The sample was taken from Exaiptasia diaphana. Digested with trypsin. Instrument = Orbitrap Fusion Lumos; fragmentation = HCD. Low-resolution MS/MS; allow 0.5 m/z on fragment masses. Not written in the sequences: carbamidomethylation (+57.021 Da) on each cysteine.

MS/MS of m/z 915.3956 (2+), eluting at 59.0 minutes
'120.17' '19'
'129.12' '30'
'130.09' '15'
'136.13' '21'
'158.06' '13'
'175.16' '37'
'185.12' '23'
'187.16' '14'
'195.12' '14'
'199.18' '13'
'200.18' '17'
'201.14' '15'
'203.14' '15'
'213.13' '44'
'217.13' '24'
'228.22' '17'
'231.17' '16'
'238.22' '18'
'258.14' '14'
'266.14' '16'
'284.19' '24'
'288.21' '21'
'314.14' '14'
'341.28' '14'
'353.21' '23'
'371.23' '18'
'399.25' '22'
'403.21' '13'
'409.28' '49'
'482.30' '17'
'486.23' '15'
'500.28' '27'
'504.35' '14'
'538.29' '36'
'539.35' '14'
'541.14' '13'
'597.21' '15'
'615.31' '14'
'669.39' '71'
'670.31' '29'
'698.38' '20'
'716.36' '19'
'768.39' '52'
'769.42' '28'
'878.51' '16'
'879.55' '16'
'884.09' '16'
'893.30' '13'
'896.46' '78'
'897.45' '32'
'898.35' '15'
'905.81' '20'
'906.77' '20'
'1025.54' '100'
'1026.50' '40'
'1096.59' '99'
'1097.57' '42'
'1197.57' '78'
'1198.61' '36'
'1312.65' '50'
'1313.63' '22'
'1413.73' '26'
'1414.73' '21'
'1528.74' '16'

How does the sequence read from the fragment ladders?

A precursor at m/z 915.3956 with charge 2+ means a neutral mass of 1828.777 Da.

y ions read from the C-terminal end; the starting point is water plus a proton (19.018):
y1 175.16: +156.14 = R
y3 409.28: +234.12 = possibly A + Y, or F + S, or H + P, or M(+15.99) + S
y4 538.29: +129.01 = E
y5 669.39: +131.10 = M
y6 768.39: +99.00 = V
y7 896.46: +128.07 = K/Q
y8 1025.54: +129.08 = E
y9 1096.59: +71.05 = A
y10 1197.57: +100.98 = T
y11 1312.65: +115.08 = D
y12 1413.73: +101.08 = T
y13 1528.74: +115.01 = D
Subtracting the last y ion from MH+: 301.04 = possibly D + W

What the steps support is [301.04]DTDTAE(K/Q)VME[234.12]R; they leave the rest open.

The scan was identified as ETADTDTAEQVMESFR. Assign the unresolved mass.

ETA weighs 301.127, for the gap of 301.04.
SF weighs 234.100, for the gap of 234.12.
The peptide's calculated mass is 1828.779 Da.

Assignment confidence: 99%
Assignments: 1025.54: y8 | 1096.59: y9 | 896.46: y7 | 1197.57: y10 | 669.39: y5 | 768.39: y6 | 1312.65: y11 | 409.28: y3 | 213.13: b2-H2O | 1097.57: y9 isotope | 1026.50: y8 isotope | 175.16: y1 | 538.29: y4 | 1198.61: y10 isotope | 897.45: y7 isotope | 670.31: y5 isotope | 769.42: y6 isotope | 500.28: b5-H2O | 1413.73: y12 | 284.19: b3-H2O | 1313.63: y11 isotope | 399.25: b4-H2O | 1414.73: y12 isotope | 698.38: y12-H2O++ | 120.17: Imm-F | 716.36: b7-H2O | 1528.74: y13 | 231.17: b2 | 878.51: y7-H2O | 203.14: a2 | 539.35: y4 isotope | 615.31: b6-H2O | 158.06: y1-NH3